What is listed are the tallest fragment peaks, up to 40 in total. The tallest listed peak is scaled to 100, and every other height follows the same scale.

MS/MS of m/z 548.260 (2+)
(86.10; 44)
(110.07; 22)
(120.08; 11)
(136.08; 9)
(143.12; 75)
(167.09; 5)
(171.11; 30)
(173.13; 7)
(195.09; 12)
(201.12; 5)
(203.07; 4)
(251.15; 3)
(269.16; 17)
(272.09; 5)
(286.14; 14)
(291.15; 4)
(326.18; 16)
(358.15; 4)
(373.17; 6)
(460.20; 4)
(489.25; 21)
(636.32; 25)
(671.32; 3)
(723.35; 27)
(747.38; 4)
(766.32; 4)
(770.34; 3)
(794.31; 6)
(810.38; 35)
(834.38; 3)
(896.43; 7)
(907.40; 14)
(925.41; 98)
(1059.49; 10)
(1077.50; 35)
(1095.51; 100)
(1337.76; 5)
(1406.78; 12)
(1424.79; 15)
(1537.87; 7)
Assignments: 86.10: immonium L/I, 110.07: immonium H, 120.08: immonium F, 136.08: immonium Y, 143.12: a2, 167.09: internal GH-CO, 171.11: b2, 195.09: internal GH, 203.07: internal DS, 251.15: y2-H2O, 269.16: y2, 286.14: b3, 326.18: y3, 358.15: internal YGH, 373.17: b4, 460.20: b5, 489.25: y4, 636.32: y5, 723.35: y6, 770.34: b7, 810.38: y7, 907.40: y8-H2O, 925.41: y8, 1095.51: prec
Likeliest peptide: GLDSSFYGHL (confident, 99%)
Modifications: none
Chemical formula: C50H70N12O16
Calculated monoisotopic mass: 1094.5033 Da
Matched intensity: 82%
Cleavages seen: 7 of 9
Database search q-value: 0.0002
Protein match: General transcription factor 3C polypeptide 1 (GTF3C1, Q12789)
Location: 1118-1127
Organism: Homo sapiens
Order not fixed by the main ion series: G1-L2, H9-L10

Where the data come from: The sample is from Homo sapiens. Recorded for this sample: run type: fraction series; strain: SK-N-MC expressing HLA-A*02:01; material: cells; health: Ewing sarcoma; treatment: untreated; extract: HLA class I peptides (bb7.2 immunoprecipitation); fraction: 4. The peptides were analyzed without enzymatic digestion. The mass spectrometer was Orbitrap Fusion.